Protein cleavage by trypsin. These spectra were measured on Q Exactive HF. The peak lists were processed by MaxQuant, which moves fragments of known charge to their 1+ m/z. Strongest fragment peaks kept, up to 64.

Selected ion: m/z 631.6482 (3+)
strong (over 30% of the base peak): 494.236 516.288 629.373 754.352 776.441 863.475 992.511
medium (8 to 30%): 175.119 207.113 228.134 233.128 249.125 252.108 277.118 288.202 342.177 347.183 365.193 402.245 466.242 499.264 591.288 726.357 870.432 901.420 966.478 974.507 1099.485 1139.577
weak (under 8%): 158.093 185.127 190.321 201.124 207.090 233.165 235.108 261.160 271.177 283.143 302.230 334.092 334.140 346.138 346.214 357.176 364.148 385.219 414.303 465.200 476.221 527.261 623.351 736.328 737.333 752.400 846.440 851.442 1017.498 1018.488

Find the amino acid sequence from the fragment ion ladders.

Neutral precursor mass: 1891.923 Da, from m/z 631.6482 at charge 3+.

With water plus a proton (19.018) as the starting point, the y ladder from the C-terminus reads:
y1 175.119: +156.101 = R
y2 288.202: +113.083 = L/I
y3 402.245: +114.043 = N
y4 516.288: +114.043 = N
y5 629.373: +113.085 = L/I
y6 776.441: +147.068 = F
y7 863.475: +87.034 = S
y8 992.511: +129.036 = E
y9 1139.577: +147.066 = F
Spacing between the final y ion and MH+: 753.35 = an unassigned stretch

b ladder, starting at 1.007 for a proton, read from the N-terminus:
b2 252.108: +251.101 = a gap consistent with H + N
b3 365.193: +113.085 = L/I
b4 494.236: +129.043 = E
b5 591.288: +97.052 = P
b6 754.352: +163.064 = Y
b7 901.420: +147.068 = F

Partial sequence: (251.101 Da)LEPYFESFLNNLR. Leu and Ile weigh the same, so both are written L.

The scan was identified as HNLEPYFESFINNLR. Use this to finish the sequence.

HN accounts for the 251.101 gap (calc. 251.102).
Calculated mass 1891.922 Da; observed 1891.923 Da.

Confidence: 0.99
Assigned peaks: y1 175.119, y2 288.202, y3 402.245, y4 516.288, y5 629.373, y6 776.441, y7 863.475, y8 992.511, y9 1139.577, b2 252.108, b3 365.193, b4 494.236, b5 591.288, b6 754.352, b7 901.420, y1-NH3 158.093, y2-NH3 271.177, y3-NH3 385.219, y4-NH3 499.264, y7-NH3 846.440, y8-H2O 974.507, b3-H2O 347.183, b4-H2O 476.221, b9-H2O 1099.485, a4 466.242, a6 726.357, internal SF-CO 207.113, internal NL 228.134, internal FI-CO 233.165, internal SF 235.108, internal FE-CO 249.125, internal FI 261.160, internal FE 277.118, internal INN 342.177, internal FES-H2O 346.138, internal NLE 357.176, internal FES 364.148